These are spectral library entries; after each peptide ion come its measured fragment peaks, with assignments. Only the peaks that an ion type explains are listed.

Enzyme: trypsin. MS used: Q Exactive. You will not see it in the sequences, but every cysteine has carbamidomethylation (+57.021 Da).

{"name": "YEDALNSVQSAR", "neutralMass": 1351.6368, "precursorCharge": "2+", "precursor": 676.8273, "peak_list": [[175.12, 891, "y1"], [187.07, 181, "internal-DA"], [265.12, 884, "a2"], [293.11, 254, "b2"], [300.16, 161, "internal-DAL"], [408.14, 567, "b3"], [461.25, 220, "y4"], [560.32, 216, "y5"], [647.35, 840, "y6"], [761.39, 1000, "y7"], [945.51, 292, "y9"], [1060.54, 795, "y10"]]}
Est. probability: 99%

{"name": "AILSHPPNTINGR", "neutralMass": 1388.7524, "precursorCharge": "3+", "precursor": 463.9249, "peak_list": [[157.13, 930, "a2"], [158.09, 47, "y1-17"], [175.12, 72, "y1"], [185.13, 149, "b2"], [201.12, 34, "internal-LS"], [225.10, 75, "internal-SH"], [235.12, 50, "internal-HP"], [320.17, 291, "internal-LSH-18"], [338.18, 374, "internal-LSH"], [346.18, 66, "y3"], [386.21, 45, "y7^2+"], [434.74, 345, "y8^2+"], [674.36, 52, "y6"], [771.42, 240, "y7"], [851.44, 62, "y8-17"], [868.47, 1000, "y8"]]}
Est. probability: 99%

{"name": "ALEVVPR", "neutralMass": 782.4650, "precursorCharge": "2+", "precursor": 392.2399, "peak_list": [[70.07, 340, "Imm-P"], [72.08, 425, "Imm-V"], [84.04, 74, "Imm-E-18"], [86.10, 1000, "Imm-L/I"], [157.13, 353, "a2"], [175.12, 103, "y1"], [185.13, 169, "b2"], [272.17, 55, "y2"], [371.24, 53, "y3"], [470.31, 59, "y4"], [599.35, 81, "y5"]]}
Est. probability: 99%